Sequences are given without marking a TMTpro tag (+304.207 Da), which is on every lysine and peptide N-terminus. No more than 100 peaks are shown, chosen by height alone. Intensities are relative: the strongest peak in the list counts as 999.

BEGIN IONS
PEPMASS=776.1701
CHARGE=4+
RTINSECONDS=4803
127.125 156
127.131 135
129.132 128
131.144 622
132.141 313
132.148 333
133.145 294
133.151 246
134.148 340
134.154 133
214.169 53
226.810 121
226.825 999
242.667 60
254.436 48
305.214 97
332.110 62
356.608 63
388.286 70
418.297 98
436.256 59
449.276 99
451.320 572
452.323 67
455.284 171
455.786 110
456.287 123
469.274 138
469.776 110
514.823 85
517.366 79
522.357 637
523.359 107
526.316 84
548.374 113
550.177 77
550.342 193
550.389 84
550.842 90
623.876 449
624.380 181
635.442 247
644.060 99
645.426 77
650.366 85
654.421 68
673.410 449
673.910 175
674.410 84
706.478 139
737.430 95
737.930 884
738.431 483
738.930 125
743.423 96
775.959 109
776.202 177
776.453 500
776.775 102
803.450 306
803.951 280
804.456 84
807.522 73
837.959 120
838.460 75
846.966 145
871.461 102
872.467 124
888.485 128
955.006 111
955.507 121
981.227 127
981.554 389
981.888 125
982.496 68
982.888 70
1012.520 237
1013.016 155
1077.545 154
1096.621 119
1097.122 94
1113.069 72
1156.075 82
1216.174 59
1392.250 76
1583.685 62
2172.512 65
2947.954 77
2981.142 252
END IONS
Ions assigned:
- reporter ion, 127.125
- reporter ion, 127.131
- reporter ion, 129.132
- reporter ion, 131.144
- reporter ion, 132.141
- reporter ion, 132.148
- reporter ion, 133.145
- reporter ion, 133.151
- reporter ion, 134.148
- reporter ion, 134.154
- whole tag, 305.214
- internal TDD, 332.110
- y1, 451.320
- y1 isotope, 452.323
- b4++, 514.823
- y2, 522.357
- y2 isotope, 523.359
- b5++, 550.342
- b5++ isotope, 550.842
- b6++, 623.876
- b6++ isotope, 624.380
- y3, 635.442
- b7++, 673.410
- b7++ isotope, 673.910
- b7++ 2nd isotope, 674.410
- y4, 706.478
- b8++, 737.930
- b8++ isotope, 738.431
- b8++ 2nd isotope, 738.930
- b9++, 803.450
- b9++ isotope, 803.951
- b9++ 2nd isotope, 804.456
- y5, 807.522
- b10-H2O++, 837.959
- b10-H2O++ isotope, 838.460
- b10++, 846.966
- b11-H2O++, 888.485
- b12++, 955.006
- b12++ isotope, 955.507
- b13++, 1012.520
- b13++ isotope, 1013.016
Possible sequences:
1. SKGFAFVEMSTDDEAATAIAK (confident)
Calculated mass: 3100.6572 Da | Share of listed intensity explained: 61% | Cleavages seen: 14 of 20

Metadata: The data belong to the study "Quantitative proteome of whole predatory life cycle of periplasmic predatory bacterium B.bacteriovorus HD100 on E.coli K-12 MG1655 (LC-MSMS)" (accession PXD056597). The biological source of the sample is Bdellovibrio bacteriovorus HD100. Conditions of this sample: strain: HD100 and K-12 MG1655; material: cell pellet; genotype: wild type; medium: Ca/HEPES buffer. Digestion protease: trypsin. Run on Orbitrap Fusion Lumos.